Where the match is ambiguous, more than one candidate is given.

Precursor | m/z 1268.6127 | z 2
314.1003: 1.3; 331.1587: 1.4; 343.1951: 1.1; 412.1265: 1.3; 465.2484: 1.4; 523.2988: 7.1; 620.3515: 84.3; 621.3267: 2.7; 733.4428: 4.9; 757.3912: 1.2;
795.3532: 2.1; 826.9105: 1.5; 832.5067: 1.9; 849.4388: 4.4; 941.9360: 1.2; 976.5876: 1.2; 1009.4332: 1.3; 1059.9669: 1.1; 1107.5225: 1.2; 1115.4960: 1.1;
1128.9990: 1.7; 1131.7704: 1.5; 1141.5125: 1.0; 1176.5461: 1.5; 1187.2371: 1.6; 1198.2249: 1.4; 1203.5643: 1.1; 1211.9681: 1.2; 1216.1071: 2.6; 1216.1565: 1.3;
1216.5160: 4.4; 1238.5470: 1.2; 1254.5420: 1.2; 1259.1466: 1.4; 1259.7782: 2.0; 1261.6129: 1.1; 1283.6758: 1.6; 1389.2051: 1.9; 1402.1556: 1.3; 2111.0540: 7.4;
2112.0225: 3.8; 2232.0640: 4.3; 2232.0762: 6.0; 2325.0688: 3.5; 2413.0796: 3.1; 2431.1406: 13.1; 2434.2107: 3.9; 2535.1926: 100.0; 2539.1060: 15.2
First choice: LAASYSSDSENQGSYSGVIPPPPGR
Estimated confidence: 0.90
Modified residues: none
Monoisotopic mass: 2535.1878 Da
Error: +9.1 ppm
Intensity explained: 33%
Backbone bonds with an ion: 8 of 24
Protein: RalBP1-associated Eps domain-containing protein 1 (Reps1, O54916)
Residues: 112-136
Stretches of unproven order: L1-A2, A3-S4, Y5-D8, S9-Q12, G13-G17, P21-R25
Assigned peaks:
523.30,y5
620.35,y6
733.44,y7
832.51,y8
1283.68,y13
1176.55,y23 2+
343.20,b4
795.35,b8

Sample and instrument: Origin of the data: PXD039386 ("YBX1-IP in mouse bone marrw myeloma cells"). This one is from Mus musculus. Recorded for this sample: material: bone marrow myeloma cells; treatment: immunoprecipitation with anti-YBX1 antibody; extract: YBX1 immunoprecipitate, in-gel trypsin digest. Enzymatic digestion was performed using trypsin. Fragment spectra were generated by CID and measured on Q Exactive HF.